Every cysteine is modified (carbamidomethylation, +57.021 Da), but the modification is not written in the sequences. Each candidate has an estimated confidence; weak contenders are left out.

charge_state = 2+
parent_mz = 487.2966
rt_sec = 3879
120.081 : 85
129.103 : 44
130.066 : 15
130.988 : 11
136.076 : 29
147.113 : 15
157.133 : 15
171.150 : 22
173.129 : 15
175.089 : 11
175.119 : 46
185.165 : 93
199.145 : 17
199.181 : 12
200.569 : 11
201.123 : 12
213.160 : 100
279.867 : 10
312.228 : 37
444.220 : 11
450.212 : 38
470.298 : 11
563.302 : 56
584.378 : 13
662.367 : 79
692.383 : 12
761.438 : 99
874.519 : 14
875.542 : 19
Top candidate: VLVVLGSMR (prob. 0.99)
Formula: C43H80N12O11S
Calculated mass: 972.5790 Da
Precursor error: -0.4 ppm
Order taken from the database: G6-M8
Peak annotations: 171.150: VV-CO internal, 175.119: y1, 185.165: a2, 199.145: VV internal, 213.160: b2, 312.228: b3, 450.212: y4, 563.302: y5, 662.367: y6, 761.438: y7, 874.519: y8

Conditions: Digest: trypsin. The peptides were measured on Q Exactive HF.